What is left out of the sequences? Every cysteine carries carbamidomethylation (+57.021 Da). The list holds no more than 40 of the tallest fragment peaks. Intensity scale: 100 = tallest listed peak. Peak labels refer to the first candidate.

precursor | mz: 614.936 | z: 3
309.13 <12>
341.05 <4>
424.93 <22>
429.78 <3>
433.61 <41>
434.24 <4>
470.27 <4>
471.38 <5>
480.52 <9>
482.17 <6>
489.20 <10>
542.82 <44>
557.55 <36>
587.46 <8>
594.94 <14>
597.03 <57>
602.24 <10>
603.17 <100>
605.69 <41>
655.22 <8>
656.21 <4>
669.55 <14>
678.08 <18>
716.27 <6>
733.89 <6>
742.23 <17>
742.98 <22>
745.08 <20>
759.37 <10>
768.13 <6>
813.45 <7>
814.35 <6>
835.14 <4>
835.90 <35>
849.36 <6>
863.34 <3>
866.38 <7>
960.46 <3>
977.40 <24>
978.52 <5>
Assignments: 433.61 = y8++ | 977.40 = b9 | 424.93 = y8-H2O++ | 594.94 = b11++ | 309.13 = y2 | 489.20 = b9++ | 480.52 = b9-H2O++ or b9-NH3++ | 655.22 = y6 | 866.38 = y8 | 849.36 = y8-NH3 | 716.27 = b7 | 978.52 = b9 M+1 | 656.21 = y6 M+1 | 863.34 = b8
Candidate: STSHTSDFNPNSGSDQR[+6.0201]
Confidence: 0.80
Alternative assignments: another sequence or form (0.20)
Neutral mass: 1841.786 Da

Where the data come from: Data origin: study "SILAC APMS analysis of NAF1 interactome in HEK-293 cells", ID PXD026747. Sample: Homo sapiens. Sample conditions: strain: Flp-In T-REx 293; material: cells; time: 3 h induction. Proteolysis was carried out with trypsin. Acquisition instrument: LTQ Orbitrap Elite. Fragment tolerance: 0.5 m/z.